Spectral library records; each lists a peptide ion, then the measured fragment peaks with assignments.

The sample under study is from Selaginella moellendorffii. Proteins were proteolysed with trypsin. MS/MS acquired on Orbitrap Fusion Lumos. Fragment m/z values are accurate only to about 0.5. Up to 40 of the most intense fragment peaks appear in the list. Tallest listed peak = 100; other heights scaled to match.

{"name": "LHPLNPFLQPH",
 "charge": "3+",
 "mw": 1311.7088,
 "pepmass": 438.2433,
 "peakList": [[251.19, 4, "b2+"], [253.25, 6, "y2+"], [337.02, 30, "b6++"], [363.29, 5, "y3-H2O+"], [369.95, 66, "y6++"], [381.28, 16, "y3+"], [382.25, 4, "y3+ isotope"], [387.75, 5], [388.36, 6], [396.49, 93], [397.42, 11], [402.02, 7], [410.49, 67, "b7++"], [411.36, 4], [423.61, 10], [428.62, 6], [429.72, 6], [431.57, 4], [458.59, 7], [467.06, 35, "b8++"], [494.39, 100, "y4+"], [495.37, 28, "y4+ isotope"], [505.58, 11], [508.45, 7], [513.16, 12], [514.38, 75], [531.78, 14, "y9++"], [532.52, 9], [549.61, 17], [558.43, 5, "b5-NH3+"], [562.42, 13], [575.51, 40, "b5+"], [576.50, 16, "b5+ isotope"], [596.03, 10], [606.23, 9], [632.54, 6], [641.47, 6, "y5+"], [677.51, 5], [725.52, 6], [819.62, 5, "b7+"]]}
Conf.: 99%